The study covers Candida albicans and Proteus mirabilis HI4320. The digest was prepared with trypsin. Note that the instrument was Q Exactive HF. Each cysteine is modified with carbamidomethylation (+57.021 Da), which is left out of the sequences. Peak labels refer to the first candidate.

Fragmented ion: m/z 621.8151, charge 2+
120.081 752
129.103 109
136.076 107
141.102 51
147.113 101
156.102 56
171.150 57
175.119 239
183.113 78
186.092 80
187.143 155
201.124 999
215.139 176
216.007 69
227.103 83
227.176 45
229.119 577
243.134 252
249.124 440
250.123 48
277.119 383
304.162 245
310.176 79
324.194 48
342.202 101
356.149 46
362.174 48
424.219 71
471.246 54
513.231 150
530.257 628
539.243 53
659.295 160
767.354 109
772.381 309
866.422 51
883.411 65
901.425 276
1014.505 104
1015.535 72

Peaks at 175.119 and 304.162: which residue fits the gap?
The two peaks differ by 129.043; this matches glutamate (E), residue mass 129.043.

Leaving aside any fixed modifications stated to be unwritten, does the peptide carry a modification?
Modifications to report: none.

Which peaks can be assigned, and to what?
{"175.12": "y1", "304.16": "y2", "530.26": "y4", "659.30": "y5", "772.38": "y6", "901.43": "y7", "1014.51": "y8", "229.12": "b2", "342.20": "b3", "471.25": "b4", "513.23": "y4-NH3", "883.41": "y7-H2O", "324.19": "b3-H2O", "201.12": "a2", "215.14": "internal-LE-CO", "227.10": "internal-EP", "227.18": "internal-LL", "243.13": "internal-LE"}

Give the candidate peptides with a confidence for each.
DLLELEPEER, 99%

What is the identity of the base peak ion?
m/z 201.124 is a2: the first 2 residues (DL), charge 1+, minus CO.

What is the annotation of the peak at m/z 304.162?
m/z 304.162: y2, the last 2 residues (ER), charge 1+.

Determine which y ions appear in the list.
y1, y2, y4, y5, y6, y7 and y8.

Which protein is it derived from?
Probable ATP-binding component of cysteine desulfurase (Putative ATP-dependent transporter) (sufC, B4EX49, Proteus mirabilis), residues 66 to 75.